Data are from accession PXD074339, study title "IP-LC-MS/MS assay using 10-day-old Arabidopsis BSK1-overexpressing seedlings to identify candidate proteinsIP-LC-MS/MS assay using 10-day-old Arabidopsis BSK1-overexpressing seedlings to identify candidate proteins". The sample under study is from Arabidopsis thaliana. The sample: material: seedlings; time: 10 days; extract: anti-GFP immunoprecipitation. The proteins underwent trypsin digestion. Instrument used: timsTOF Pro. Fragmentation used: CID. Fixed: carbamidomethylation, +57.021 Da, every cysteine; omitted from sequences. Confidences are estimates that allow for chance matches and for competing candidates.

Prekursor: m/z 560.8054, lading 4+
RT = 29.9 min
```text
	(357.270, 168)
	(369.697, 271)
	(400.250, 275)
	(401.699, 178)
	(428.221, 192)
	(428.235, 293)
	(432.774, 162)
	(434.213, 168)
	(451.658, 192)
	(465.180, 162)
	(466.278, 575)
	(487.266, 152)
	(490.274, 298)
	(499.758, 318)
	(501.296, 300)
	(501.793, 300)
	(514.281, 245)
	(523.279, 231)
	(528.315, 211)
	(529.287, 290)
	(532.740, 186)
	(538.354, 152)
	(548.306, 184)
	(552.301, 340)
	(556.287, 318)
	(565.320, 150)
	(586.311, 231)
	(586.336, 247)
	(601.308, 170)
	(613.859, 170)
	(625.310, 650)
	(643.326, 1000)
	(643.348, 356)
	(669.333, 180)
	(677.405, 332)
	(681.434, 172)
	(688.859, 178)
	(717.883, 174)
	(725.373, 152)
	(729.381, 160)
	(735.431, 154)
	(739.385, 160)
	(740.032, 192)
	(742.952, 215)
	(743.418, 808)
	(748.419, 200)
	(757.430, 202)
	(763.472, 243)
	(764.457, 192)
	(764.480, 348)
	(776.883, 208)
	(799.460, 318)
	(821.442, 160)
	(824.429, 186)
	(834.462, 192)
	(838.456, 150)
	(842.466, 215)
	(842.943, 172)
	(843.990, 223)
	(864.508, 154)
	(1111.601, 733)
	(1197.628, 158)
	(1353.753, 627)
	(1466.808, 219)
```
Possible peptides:
1. RAAEQSLNQLQHTPQHLIR, 0.90
Modified residues: none; Calculated monoisotopic mass: 2239.1934 Da; Mass error: -0.4 ppm; Share of listed intensity explained: 39%; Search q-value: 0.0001; Order not fixed by the main ion series: R1-E4, L7-Q9, P14-Q15, H16-R19
Assignments: b7-H2O(2+) 369.697, b4 428.221, b9(2+) 499.758, y8(2+) 501.296, y8(2+) isotope 501.793, y4 538.354, b5 556.287, y9(2+) 565.320, b6-H2O 625.310, b6 643.326, b12(2+) 688.859, b13(2+) 739.385, y6 763.472, y13(2+) 799.460, y14-NH3(2+) 834.462, b15-H2O(2+) 842.943, y7 864.508, b10 1111.601, y11-NH3 1353.753, y12-H2O 1466.808